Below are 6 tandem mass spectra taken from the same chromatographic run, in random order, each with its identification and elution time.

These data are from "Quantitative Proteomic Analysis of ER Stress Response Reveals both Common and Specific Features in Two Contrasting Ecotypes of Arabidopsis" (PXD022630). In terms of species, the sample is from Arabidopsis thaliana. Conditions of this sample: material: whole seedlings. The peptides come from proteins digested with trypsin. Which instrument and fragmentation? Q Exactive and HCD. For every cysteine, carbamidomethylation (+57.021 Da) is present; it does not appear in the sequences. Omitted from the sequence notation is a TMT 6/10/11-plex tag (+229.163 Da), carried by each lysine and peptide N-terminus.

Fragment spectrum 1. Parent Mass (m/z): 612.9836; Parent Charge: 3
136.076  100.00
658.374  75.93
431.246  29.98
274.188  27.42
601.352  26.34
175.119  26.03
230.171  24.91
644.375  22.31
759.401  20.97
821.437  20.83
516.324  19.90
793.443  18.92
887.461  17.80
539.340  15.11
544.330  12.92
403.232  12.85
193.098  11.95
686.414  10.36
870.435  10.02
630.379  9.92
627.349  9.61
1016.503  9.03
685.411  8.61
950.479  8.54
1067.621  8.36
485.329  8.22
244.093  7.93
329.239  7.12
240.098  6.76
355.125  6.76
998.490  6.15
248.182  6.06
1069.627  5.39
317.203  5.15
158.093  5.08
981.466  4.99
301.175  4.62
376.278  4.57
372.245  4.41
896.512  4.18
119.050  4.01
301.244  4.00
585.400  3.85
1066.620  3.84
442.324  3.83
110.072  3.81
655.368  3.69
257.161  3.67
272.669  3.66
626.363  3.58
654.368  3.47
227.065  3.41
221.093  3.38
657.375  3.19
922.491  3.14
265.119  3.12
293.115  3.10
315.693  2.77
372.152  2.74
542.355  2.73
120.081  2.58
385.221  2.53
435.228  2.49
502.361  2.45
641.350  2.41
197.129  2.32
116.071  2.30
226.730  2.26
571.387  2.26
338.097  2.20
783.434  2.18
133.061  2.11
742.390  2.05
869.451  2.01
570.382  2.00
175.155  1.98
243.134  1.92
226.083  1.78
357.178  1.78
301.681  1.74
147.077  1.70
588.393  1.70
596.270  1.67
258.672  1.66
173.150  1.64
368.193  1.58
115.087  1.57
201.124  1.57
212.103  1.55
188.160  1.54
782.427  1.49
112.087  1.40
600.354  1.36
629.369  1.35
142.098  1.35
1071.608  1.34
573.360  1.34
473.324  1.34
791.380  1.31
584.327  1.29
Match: SNLGGYEQDQLEVR
Estimated confidence: 90%
Next best: none close
What each peak is:
* 136.076 = imm. Y
* 658.374 = b5
* 431.246 = b2
* 274.188 = y2
* 601.352 = b4
* 175.119 = y1
* 230.171 = intact tag
* 644.375 = y5
* 759.401 = y6
* 821.437 = b6
* 793.443 = a6
* 887.461 = y7
* 544.330 = b3
* 403.232 = y3
* 193.098 = int(GY-CO)
* 870.435 = y7-NH3
* 630.379 = a5
* 627.349 = y5-NH3
* 1016.503 = y8
* 950.479 = b7
* 244.093 = int(QD)
* 998.490 = y8-H2O
* 317.203 = b1
* 158.093 = y1-NH3
* 257.161 = y2-NH3
* 626.363 = y5-H2O
* 221.093 = int(GY)
* 922.491 = a7
* 265.119 = int(YE-CO)
* 293.115 = int(YE)
* 372.152 = int(QDQ)
* 385.221 = y3-H2O
* 435.228 = y7-H2O²⁺
* 641.350 = b5-NH3
* 869.451 = y7-H2O
* 243.134 = int(LE)
* 357.178 = int(DQL)
* 112.087 = imm. R-NH3
* 573.360 = a4
* 584.327 = b4-NH3
tR = 17.9 min

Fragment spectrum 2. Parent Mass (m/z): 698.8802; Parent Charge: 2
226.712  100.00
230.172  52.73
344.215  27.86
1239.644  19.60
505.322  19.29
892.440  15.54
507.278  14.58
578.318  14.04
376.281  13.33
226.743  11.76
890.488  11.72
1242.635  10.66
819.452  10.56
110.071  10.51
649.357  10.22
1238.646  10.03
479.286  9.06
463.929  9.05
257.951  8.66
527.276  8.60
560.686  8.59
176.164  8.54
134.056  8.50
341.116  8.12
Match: NYAAQDEK
Estimated confidence: 90%
Next best: none close
What each peak is:
* 230.172 = intact tag
* 344.215 = b1
* 505.322 = y2
* 892.440 = b6
* 507.278 = b2
* 578.318 = b3
* 376.281 = y1
* 890.488 = y6
* 819.452 = y5
* 649.357 = b4
* 479.286 = a2
* 527.276 = y7²⁺
tR = 8.1 min

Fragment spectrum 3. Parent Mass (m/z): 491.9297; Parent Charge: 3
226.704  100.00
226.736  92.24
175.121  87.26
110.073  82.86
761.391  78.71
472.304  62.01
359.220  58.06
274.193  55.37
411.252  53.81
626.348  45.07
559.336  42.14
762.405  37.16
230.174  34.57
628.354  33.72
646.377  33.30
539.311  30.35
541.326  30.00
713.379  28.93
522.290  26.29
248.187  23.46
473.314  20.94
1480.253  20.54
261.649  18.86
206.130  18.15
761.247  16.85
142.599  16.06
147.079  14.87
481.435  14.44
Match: ELSSDSSQHVR
Estimated confidence: 99%
Next best: none close
What each peak is:
* 175.121 = y1
* 110.073 = imm. H
* 761.391 = b5
* 472.304 = b2
* 359.220 = b1
* 274.193 = y2
* 411.252 = y3
* 626.348 = y5
* 559.336 = b3
* 762.405 = b5 M+1
* 230.174 = intact tag
* 628.354 = b4-H2O
* 646.377 = b4
* 539.311 = y4
* 541.326 = b3-H2O
* 713.379 = y6
* 522.290 = y4-NH3
* 473.314 = b2 M+1
* 261.649 = y4-NH3²⁺
* 206.130 = y3²⁺
tR = 5.5 min

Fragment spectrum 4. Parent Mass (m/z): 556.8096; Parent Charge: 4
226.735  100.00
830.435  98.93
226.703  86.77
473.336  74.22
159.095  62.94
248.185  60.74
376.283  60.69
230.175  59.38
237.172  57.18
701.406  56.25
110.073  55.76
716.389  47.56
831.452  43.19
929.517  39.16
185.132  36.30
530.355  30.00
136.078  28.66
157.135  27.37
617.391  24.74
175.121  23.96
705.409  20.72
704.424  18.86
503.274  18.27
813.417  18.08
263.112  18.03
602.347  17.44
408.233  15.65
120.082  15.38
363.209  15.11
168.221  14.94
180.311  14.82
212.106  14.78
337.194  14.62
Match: GESVNNPPPAAAWSSGPK
Estimated confidence: 99%
Next best: none close
What each peak is:
* 830.435 = b6
* 473.336 = y2
* 159.095 = imm. W
* 376.283 = y1
* 230.175 = intact tag
* 237.172 = y2²⁺
* 716.389 = b5
* 831.452 = b6 M+1
* 530.355 = y3
* 617.391 = y4
* 704.424 = y5
* 503.274 = b3
* 602.347 = b4
* 408.233 = int(PPAAA)
* 363.209 = int(PPPA)
* 212.106 = int(NP)
* 337.194 = int(PPAA)
tR = 20.7 min

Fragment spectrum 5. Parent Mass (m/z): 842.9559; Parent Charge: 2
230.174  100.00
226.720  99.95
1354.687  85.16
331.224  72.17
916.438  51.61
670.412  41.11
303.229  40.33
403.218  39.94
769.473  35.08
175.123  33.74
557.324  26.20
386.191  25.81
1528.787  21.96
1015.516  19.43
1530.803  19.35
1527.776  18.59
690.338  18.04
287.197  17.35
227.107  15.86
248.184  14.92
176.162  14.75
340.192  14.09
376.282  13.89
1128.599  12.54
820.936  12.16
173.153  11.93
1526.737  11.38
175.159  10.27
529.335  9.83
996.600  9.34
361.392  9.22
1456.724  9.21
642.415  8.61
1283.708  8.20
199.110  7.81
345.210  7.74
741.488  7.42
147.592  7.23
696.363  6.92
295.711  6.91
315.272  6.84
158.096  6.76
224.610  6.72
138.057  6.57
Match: TPELVPESAEPMR
Estimated confidence: 99%
Next best: none close
What each peak is:
* 230.174 = intact tag
* 1354.687 = y12
* 331.224 = b1
* 916.438 = y8
* 670.412 = b4
* 303.229 = a1
* 403.218 = y3
* 769.473 = b5
* 175.123 = y1
* 557.324 = b3
* 386.191 = y3-NH3
* 1015.516 = y9
* 690.338 = y6
* 227.107 = int(PE)
* 340.192 = int(PEL)
* 1128.599 = y10
* 529.335 = a3
* 642.415 = a4
* 199.110 = int(PE-CO)
* 741.488 = a5
* 158.096 = y1-NH3
tR = 23.1 min

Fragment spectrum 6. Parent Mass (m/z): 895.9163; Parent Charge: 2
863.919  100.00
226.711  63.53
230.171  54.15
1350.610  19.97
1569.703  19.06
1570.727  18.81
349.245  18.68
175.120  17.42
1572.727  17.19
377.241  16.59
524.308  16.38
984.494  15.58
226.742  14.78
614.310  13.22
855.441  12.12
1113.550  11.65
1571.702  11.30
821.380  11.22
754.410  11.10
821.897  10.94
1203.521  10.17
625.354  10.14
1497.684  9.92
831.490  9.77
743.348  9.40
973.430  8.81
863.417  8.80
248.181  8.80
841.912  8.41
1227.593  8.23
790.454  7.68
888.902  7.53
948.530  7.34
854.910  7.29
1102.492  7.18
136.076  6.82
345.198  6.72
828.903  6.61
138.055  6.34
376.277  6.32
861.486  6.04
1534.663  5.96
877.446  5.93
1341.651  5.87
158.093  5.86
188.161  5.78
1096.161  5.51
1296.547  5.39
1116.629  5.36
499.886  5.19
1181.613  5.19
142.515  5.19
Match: FFTETEENNQM[+15.9949]R
Estimated confidence: 90%
Next best: none close
What each peak is:
* 863.919 = p-CH4SO²⁺
* 230.171 = intact tag
* 1350.610 = y11-CH4SO
* 349.245 = a1
* 175.120 = y1
* 377.241 = b1
* 524.308 = b2
* 984.494 = b6
* 614.310 = y5-CH4SO
* 855.441 = b5
* 1113.550 = b7
* 754.410 = b4
* 1203.521 = y10-CH4SO
* 625.354 = b3
* 743.348 = y6-CH4SO
* 973.430 = y8-CH4SO
* 1227.593 = b8
* 1102.492 = y9-CH4SO
* 1341.651 = b9
* 158.093 = y1-NH3
tR = 17.7 min